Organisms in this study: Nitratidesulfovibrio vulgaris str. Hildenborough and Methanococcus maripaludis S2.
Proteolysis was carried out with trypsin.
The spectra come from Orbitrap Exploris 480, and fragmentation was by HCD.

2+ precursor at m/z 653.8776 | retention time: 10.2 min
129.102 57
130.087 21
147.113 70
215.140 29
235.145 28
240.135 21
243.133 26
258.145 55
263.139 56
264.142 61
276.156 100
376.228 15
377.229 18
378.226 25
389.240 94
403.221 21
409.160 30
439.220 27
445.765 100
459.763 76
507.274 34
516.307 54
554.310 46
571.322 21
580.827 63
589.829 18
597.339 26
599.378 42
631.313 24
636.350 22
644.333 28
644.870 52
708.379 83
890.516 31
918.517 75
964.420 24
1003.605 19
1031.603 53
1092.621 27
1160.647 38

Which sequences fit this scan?
LTAERHPILEK
Assignment confidence: very high

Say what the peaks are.
129.102 = y1-H2O; 130.087 = y1-NH3; 147.113 = y1; 215.140 = b2; 243.133 = int(LE); 258.145 = y2-H2O; 276.156 = y2; 389.240 = y3; 403.221 = b7 2+; 459.763 = b8 2+; 516.307 = b9 2+; 571.322 = b5; 580.827 = b10 2+; 597.339 = y10 2+; 599.378 = y5; 644.870 = prec-H2O 2+; 708.379 = b6; 918.517 = b8; 1003.605 = a9; 1031.603 = b9; 1092.621 = y9; 1160.647 = b10

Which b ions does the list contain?
b2, b5, b6, b7, b8, b9 and b10.

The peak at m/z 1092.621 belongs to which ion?
The ion y9 gives the peak at m/z 1092.621; it corresponds to the last 9 residues (AERHPILEK), charge 1+.

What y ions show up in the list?
y1, y2, y3, y5, y9 and y10.

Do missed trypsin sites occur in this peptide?
The peptide has 1, after R5.